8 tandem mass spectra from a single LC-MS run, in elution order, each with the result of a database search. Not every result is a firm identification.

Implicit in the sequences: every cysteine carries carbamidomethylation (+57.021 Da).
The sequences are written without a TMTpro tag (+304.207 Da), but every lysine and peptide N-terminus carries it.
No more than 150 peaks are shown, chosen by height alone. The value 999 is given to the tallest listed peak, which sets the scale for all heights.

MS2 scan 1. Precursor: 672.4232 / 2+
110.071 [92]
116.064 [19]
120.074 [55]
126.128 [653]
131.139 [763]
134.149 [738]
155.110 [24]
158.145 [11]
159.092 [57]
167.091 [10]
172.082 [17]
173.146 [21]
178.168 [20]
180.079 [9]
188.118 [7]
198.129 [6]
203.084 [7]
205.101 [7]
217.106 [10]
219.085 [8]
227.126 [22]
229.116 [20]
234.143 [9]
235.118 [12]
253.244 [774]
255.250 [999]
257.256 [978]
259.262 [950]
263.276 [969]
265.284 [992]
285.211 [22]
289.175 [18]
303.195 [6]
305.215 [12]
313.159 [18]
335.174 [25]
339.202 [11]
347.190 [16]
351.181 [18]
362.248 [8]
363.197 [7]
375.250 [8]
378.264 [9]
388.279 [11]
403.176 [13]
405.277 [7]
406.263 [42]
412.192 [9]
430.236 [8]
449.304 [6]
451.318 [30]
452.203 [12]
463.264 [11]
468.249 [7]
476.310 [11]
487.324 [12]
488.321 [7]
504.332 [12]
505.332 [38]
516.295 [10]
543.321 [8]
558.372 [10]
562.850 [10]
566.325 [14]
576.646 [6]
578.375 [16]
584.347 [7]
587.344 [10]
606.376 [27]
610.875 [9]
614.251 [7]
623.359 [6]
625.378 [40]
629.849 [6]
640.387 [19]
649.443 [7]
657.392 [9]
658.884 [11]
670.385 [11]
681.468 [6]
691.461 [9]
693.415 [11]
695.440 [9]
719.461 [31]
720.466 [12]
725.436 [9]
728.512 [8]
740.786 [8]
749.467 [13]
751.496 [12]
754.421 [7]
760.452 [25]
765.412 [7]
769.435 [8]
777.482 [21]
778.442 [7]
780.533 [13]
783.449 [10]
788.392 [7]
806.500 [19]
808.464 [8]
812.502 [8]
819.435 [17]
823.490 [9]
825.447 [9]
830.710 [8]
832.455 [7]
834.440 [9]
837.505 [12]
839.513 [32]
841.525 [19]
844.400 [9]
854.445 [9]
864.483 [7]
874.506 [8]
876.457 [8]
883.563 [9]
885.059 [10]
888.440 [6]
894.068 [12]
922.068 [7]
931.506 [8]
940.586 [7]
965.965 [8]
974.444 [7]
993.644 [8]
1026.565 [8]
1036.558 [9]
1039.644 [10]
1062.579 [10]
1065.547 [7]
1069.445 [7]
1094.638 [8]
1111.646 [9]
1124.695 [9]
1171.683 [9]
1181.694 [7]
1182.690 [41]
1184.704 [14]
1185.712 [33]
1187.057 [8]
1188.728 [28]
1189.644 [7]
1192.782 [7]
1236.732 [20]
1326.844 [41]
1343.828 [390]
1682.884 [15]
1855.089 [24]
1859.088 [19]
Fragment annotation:
- 451.318: y1+ +K
- 625.378: y3+ +SS
- 839.513: y5+ +TL
- 406.263: b1+ +T
- 505.332: b2+ +V
- 606.376: b3+ +T
- 719.461: b4+ +L
- 806.500: b5+ +S
- 487.324: b2-H2O+
- 378.264: a1+
- 578.375: a3+
- 691.461: a4+
- 1343.828: precursor+
- 305.215: tag ion
- 126.128: reporter
- 131.139: reporter
- 134.149: reporter
- 720.466: b4+ M+1
Ranking:
1) TVTLSSK 80%
2) TVTSSLK 10%

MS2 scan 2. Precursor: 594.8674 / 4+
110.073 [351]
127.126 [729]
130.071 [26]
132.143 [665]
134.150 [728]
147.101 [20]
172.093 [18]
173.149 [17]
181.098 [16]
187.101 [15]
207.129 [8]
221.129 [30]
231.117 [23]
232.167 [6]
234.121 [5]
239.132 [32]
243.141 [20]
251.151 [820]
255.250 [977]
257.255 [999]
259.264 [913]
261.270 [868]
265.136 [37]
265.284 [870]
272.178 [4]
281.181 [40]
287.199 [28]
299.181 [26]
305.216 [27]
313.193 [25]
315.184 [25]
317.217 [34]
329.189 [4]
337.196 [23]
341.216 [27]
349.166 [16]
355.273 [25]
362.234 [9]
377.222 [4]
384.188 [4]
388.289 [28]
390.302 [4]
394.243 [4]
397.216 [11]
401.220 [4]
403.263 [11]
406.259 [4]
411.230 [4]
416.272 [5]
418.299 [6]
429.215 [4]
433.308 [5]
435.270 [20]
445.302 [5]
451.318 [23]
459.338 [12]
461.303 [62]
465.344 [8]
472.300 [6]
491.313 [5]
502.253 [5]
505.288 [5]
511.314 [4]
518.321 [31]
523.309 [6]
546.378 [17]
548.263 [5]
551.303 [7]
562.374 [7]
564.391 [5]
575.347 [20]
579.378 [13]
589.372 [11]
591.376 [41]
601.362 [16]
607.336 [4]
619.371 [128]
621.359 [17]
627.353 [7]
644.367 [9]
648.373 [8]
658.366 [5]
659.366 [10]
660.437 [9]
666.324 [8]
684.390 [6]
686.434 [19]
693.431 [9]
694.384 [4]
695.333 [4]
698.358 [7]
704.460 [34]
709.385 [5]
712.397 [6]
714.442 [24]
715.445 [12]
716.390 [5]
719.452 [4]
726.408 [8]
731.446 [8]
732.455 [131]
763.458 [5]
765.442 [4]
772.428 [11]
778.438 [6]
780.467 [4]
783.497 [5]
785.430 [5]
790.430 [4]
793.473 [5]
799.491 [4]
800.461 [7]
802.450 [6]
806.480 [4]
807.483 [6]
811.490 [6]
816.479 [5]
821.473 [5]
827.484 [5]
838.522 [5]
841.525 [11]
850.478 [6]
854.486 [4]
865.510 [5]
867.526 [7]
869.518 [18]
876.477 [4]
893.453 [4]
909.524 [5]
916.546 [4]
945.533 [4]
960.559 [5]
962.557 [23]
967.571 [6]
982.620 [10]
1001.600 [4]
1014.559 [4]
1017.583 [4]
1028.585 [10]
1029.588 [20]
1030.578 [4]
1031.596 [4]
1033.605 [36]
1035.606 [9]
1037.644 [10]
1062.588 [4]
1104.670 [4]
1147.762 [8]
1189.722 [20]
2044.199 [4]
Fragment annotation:
- 451.318: y1+ +K
- 579.378: y2+ +Q
- 865.510: y5+ +TAN
- 962.557: y6+ +P
- 362.234: b1+ +G
- 461.303: b2+ +V
- 518.321: b3+ +G
- 619.371: b4+ +T
- 732.455: b5+ +L
- 869.518: b6+ +H
- 472.300: b8+++ +LK
- 945.533: y6-NH3+
- 601.362: b4-H2O+
- 714.442: b5-H2O+
- 433.308: a2+
- 591.376: a4+
- 704.460: a5+
- 841.525: a6+
- 110.073: imm(H)
- 305.216: tag ion
- 127.126: reporter
- 132.143: reporter
- 134.150: reporter
- 715.445: b5-H2O+ M+1
Ranking:
1) GVGTLHLKPTANQK 90%

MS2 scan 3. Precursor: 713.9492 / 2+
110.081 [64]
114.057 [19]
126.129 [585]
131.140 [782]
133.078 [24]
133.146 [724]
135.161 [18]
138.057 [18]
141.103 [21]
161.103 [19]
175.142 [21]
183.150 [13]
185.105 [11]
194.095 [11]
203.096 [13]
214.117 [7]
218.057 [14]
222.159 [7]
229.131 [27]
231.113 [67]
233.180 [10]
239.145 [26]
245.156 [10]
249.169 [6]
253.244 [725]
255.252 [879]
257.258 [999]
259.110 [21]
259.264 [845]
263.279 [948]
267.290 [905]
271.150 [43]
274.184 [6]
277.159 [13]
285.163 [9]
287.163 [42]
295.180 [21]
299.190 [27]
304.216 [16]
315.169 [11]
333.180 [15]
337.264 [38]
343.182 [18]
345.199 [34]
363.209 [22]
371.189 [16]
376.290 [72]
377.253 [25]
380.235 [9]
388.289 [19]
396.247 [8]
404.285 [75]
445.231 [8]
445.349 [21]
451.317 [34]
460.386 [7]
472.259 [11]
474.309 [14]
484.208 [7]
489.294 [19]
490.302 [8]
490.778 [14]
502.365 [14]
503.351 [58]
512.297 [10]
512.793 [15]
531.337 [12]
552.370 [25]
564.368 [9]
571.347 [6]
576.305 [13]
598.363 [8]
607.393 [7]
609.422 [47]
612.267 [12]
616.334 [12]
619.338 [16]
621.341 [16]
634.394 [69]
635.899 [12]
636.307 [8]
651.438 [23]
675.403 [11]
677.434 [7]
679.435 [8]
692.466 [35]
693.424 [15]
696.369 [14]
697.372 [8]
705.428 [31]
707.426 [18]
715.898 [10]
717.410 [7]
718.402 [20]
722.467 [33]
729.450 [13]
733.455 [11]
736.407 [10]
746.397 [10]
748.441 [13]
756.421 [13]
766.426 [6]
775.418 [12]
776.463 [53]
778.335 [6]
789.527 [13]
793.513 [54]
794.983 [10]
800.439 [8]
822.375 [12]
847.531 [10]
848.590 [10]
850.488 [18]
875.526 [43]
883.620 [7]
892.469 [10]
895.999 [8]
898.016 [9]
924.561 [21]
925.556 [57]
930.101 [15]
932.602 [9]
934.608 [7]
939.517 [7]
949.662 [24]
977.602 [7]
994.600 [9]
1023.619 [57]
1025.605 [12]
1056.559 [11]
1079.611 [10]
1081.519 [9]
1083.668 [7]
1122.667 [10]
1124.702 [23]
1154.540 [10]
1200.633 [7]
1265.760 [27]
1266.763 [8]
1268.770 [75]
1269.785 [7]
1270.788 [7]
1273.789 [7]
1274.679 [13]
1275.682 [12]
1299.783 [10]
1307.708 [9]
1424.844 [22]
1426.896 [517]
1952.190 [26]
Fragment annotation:
- 451.317: y1+ +K
- 552.370: y2+ +T
- 651.438: y3+ +V
- 722.467: y4+ +A
- 793.513: y5+ +A
- 924.561: y6+ +M
- 1023.619: y7+ +V
- 404.285: b1+ +V
- 503.351: b2+ +V
- 634.394: b3+ +M
- 705.428: b4+ +A
- 776.463: b5+ +A
- 875.526: b6+ +V
- 376.290: a1+
- 677.434: a4+
- 1426.896: precursor+
- 126.129: reporter
- 131.140: reporter
- 133.146: reporter
- 135.161: reporter
Ranking:
1) VVMAAVTK 90%

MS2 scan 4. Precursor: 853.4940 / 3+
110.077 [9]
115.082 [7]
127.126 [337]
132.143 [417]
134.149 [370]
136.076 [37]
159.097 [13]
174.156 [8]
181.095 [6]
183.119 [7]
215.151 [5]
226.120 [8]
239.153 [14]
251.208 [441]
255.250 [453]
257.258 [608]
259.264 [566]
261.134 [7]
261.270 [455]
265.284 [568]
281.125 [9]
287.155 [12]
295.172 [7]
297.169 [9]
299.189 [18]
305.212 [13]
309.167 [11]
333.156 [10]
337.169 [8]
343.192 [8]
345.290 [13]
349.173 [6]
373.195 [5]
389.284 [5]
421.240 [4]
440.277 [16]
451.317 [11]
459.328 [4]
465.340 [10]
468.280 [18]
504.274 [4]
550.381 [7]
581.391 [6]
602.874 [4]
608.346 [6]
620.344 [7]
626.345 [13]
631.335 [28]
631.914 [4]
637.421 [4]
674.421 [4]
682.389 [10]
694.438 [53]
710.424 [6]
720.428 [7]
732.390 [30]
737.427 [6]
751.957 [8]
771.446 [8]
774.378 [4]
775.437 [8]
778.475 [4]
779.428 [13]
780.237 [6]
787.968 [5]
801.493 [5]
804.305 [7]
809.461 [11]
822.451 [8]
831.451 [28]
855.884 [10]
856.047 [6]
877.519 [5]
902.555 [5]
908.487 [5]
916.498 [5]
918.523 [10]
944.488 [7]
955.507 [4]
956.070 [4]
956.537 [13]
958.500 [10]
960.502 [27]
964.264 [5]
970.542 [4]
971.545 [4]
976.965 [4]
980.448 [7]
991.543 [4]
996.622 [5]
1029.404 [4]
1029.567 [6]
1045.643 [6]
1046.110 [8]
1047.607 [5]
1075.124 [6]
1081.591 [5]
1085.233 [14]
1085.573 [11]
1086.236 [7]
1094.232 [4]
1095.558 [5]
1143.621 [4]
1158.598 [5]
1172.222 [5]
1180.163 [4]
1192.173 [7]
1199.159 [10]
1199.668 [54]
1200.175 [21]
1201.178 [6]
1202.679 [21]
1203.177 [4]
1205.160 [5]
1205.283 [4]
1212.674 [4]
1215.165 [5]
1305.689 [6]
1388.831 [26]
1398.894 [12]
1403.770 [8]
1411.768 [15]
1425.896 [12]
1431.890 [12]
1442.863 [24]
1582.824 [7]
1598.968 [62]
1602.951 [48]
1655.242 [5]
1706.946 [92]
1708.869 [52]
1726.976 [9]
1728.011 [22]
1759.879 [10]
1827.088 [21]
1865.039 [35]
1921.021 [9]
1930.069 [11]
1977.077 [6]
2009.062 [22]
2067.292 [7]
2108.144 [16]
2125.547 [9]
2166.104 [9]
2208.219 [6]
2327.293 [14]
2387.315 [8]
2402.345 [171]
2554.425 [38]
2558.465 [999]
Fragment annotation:
- 451.317: y1+ +K
- 550.381: y2+ +V
- 637.421: y3+ +S
- 694.438: y4+ +G
- 809.461: y5+ +D
- 956.537: y6+ +F
- 1388.831: y7+ +K
- 1598.968: y9+ +PL
- 1728.011: y10+ +E
- 1827.088: y11+ +V
- 1046.110: y13++ +YT
- 468.280: b1+ +Y
- 631.335: b2+ +Y
- 732.390: b3+ +T
- 831.451: b4+ +V
- 960.502: b5+ +E
- 1602.951: b8+ +PLK
- 1865.039: b10+ +FD
- 2009.062: b12+ +GS
- 2108.144: b13+ +V
- 956.070: y12-NH3++
- 440.277: a1+
- 2558.465: precursor+
- 136.076: imm(Y)
- 305.212: tag ion
- 127.126: reporter
- 132.143: reporter
- 134.149: reporter
Ranking:
1) YYTVEPLKFDGSVK 90%

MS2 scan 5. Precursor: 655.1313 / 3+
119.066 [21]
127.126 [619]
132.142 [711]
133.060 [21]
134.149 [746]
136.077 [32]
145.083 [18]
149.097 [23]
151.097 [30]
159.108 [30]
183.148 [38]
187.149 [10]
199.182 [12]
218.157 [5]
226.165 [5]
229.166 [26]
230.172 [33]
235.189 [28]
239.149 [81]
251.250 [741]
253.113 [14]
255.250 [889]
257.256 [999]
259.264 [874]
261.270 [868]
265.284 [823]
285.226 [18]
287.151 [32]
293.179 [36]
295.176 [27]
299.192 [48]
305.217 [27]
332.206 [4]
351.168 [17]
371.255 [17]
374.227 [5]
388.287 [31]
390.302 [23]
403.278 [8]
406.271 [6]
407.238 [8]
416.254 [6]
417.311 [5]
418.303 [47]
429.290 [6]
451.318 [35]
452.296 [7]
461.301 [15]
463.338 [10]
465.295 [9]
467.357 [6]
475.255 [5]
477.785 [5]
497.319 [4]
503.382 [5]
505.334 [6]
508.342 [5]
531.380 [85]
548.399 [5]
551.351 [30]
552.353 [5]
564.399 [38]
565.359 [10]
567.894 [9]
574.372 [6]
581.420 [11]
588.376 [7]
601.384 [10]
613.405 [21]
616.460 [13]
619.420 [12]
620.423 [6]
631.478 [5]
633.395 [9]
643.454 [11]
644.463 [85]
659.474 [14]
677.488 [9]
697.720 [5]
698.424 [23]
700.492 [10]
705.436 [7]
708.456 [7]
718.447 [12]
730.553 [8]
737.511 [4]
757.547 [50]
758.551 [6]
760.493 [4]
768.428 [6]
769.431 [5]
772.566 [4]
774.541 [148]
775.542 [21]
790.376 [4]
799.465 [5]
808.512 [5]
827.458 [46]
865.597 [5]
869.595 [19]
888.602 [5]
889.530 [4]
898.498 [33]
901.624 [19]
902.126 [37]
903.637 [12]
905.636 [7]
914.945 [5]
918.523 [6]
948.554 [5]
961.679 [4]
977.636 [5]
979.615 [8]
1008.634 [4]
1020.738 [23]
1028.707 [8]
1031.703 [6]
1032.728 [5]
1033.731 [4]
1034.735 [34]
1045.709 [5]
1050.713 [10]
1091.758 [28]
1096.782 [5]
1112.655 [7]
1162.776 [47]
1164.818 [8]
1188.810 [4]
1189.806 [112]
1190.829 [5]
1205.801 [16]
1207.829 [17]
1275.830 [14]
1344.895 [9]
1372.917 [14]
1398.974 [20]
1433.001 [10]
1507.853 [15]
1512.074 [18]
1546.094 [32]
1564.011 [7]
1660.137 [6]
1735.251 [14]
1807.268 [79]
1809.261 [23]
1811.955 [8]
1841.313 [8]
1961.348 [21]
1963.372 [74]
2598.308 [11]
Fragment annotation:
- 451.318: y1+ +K
- 226.165: y1++
- 564.399: y2+ +I
- 677.488: y3+ +I
- 774.541: y4+ +P
- 1433.001: y7+ +LLK
- 1546.094: y8+ +I
- 418.303: b1+ +I
- 531.380: b2+ +I
- 644.463: b3+ +L
- 757.547: b4+ +L
- 700.492: b7++ +KPI
- 659.474: y3-H2O+
- 1189.806: y5-NH3+
- 390.302: a1+
- 503.382: a2+
- 616.460: a3+
- 1963.372: precursor+
- 127.126: reporter
- 132.142: reporter
- 134.149: reporter
- 758.551: b4+ M+1
- 775.542: y4+ M+1
Ranking:
1) IILLKPIIK 90%

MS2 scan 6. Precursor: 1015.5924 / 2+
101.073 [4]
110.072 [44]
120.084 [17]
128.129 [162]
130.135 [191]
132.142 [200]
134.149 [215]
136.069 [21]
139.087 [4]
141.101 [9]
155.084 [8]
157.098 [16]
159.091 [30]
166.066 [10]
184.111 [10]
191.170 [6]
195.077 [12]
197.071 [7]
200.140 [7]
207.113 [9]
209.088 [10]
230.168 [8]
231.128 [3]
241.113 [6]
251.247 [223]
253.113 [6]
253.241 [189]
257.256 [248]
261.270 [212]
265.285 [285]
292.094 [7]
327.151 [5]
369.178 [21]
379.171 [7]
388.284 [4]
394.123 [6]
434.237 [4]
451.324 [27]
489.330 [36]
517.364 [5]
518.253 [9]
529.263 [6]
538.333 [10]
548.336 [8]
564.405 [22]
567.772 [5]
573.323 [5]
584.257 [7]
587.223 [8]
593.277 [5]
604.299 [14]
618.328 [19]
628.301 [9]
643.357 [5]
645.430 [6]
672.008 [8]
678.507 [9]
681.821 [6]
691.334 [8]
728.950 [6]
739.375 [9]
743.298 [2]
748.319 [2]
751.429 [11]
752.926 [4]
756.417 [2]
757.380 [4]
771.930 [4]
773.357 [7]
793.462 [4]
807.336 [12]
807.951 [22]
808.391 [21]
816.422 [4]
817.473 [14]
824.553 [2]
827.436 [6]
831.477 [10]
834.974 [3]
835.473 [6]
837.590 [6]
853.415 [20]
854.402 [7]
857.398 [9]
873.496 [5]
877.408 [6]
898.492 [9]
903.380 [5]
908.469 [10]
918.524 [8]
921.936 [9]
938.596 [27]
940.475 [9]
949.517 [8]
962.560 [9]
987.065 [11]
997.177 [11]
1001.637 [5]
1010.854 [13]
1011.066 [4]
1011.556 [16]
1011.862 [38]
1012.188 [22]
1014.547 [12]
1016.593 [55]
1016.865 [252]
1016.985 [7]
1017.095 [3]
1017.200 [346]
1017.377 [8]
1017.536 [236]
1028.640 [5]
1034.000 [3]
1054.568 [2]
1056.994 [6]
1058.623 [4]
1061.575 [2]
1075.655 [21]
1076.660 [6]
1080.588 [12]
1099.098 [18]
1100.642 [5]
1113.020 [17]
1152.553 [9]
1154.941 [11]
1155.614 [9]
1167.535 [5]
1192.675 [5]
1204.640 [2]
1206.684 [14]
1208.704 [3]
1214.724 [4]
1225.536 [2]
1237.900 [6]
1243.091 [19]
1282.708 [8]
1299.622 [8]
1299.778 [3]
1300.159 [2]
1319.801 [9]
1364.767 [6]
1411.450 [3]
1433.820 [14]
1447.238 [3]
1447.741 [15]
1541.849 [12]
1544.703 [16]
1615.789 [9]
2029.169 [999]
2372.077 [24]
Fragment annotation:
- 451.324: y1+ +K
- 1028.640: y6+
- 1541.849: y10+
- 489.330: b2+ +LA
- 1214.724: b8+
- 159.091: imm(W)
- 128.129: reporter
- 130.135: reporter
- 132.142: reporter
- 134.149: reporter
Ranking:
1) LAPEWTVITTYK 60%

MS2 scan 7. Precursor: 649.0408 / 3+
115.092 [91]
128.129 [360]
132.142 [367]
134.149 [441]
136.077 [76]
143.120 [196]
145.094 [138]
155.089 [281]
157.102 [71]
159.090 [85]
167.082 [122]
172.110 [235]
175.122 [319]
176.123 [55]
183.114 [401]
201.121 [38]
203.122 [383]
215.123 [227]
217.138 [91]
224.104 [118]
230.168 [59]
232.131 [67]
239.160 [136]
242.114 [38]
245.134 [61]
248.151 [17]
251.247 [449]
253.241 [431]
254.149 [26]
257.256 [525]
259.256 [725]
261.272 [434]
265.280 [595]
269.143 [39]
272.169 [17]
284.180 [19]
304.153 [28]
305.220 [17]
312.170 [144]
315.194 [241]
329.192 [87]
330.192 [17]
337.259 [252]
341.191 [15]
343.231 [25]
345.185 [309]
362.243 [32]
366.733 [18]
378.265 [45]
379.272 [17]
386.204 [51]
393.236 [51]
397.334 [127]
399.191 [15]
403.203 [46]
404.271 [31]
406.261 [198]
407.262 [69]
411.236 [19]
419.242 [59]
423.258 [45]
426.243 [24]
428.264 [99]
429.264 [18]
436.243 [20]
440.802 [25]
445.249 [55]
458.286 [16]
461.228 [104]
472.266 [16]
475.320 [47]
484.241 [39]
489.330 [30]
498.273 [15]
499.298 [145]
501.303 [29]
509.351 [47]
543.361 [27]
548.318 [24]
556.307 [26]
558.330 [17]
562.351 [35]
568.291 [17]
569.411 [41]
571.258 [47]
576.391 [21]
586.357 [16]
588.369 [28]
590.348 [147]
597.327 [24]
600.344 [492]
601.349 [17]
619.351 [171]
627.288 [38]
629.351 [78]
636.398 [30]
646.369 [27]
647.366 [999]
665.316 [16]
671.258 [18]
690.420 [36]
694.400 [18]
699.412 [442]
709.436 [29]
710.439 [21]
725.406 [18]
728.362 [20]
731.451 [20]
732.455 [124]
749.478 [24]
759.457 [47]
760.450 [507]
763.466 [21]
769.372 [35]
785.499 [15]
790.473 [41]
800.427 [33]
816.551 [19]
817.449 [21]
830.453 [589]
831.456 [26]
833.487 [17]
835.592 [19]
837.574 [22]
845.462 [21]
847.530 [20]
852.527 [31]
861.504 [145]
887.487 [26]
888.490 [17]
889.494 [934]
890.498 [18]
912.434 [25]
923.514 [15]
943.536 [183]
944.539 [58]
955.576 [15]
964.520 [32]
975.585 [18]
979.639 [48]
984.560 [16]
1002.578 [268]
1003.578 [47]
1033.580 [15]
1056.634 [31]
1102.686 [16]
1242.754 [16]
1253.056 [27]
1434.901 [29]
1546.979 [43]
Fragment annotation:
- 329.192: y3+ +PGR
- 428.264: y4+ +V
- 499.298: y5+ +A
- 600.344: y6+ +T
- 699.412: y7+ +V
- 830.453: y8+ +M
- 943.536: y9+ +L
- 406.261: b1+ +T
- 590.348: b3+ +PS
- 647.366: b4+ +G
- 760.450: b5+ +L
- 889.494: b6+ +E
- 1002.578: b7+ +L
- 411.236: y4-NH3+
- 629.351: b4-H2O+
- 984.560: b7-H2O+
- 378.265: a1+
- 475.320: a2+
- 562.351: a3+
- 732.455: a5+
- 224.104: int. PSG-H2O
- 242.114: int. PSG
- 254.149: int. VPG
- 403.203: int. MVTA
- 445.249: int. LMVT
- 484.241: int. PSGLE
- 597.327: int. PSGLEL
- 128.129: reporter
- 132.142: reporter
- 134.149: reporter
- 330.192: y3+ M+1
- 379.272: a1+ M+1
- 407.262: b1+ M+1
- 429.264: y4+ M+1
- 601.349: y6+ M+1
- 831.456: y8+ M+1
- 890.498: b6+ M+1
- 944.539: y9+ M+1
- 1003.578: b7+ M+1
Ranking:
1) TPSGLELLMVTAVPGR 99%

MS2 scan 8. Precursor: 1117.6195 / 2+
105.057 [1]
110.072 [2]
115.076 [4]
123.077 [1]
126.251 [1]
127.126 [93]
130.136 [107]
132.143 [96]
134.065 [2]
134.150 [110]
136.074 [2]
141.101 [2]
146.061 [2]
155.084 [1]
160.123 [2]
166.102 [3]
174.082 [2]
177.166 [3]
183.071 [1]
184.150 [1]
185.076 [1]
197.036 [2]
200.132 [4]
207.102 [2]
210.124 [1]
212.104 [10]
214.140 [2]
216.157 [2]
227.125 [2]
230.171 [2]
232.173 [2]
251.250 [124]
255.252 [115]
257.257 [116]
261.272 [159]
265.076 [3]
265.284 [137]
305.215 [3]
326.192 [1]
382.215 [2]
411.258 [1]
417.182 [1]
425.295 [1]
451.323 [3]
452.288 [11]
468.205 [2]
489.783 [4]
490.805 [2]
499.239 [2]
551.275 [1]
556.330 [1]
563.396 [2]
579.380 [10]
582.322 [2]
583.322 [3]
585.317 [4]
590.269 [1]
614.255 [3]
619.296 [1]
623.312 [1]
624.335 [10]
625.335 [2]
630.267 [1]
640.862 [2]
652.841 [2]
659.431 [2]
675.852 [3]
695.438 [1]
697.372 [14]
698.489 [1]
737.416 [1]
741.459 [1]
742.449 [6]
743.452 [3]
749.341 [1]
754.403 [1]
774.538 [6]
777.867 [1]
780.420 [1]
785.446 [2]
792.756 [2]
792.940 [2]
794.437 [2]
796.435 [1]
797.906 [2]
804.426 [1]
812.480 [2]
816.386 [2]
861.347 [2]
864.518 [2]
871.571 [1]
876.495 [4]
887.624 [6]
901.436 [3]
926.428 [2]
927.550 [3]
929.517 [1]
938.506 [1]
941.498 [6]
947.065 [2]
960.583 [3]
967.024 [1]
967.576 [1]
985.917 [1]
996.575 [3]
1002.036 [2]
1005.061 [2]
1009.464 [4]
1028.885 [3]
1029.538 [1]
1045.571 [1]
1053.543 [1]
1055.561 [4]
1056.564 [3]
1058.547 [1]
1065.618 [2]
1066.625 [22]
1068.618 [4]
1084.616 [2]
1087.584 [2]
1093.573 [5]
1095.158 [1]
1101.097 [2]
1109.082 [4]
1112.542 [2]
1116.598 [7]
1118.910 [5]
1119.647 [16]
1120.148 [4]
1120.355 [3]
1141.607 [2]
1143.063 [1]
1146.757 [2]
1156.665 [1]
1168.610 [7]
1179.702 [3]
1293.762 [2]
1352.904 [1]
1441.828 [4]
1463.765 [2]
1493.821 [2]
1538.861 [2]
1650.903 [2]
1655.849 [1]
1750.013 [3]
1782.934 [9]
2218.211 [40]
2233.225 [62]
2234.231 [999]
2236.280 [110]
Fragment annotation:
- 451.323: y1+ +K
- 579.380: y2+ +Q
- 742.449: y3+ +Y
- 1066.625: y6+ +PNL
- 1179.702: y7+ +L
- 1293.762: y8+ +N
- 1782.934: y12+
- 452.288: b1+ +F
- 583.322: b2+ +M
- 697.372: b3+ +N
- 941.498: b5+ +PF
- 1168.610: b7+ +NL
- 1655.849: b11+
- 2234.231: precursor+
- 136.074: imm(Y)
- 305.215: tag ion
- 127.126: reporter
- 130.136: reporter
- 132.143: reporter
- 134.150: reporter
- 743.452: y3+ M+1
Ranking:
1) FMNPFNLPNLYQK 90%

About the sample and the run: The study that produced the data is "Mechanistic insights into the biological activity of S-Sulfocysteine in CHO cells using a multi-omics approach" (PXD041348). Taxonomy: Cricetulus griseus. Sample details: run type: fraction series; strain: CHO-K1 GS; material: cells; extract: tryptic peptides, high pH reversed-phase fraction; fraction: fraction 4. Digestion of the proteins employed trypsin. Spectra were acquired on timsTOF Pro.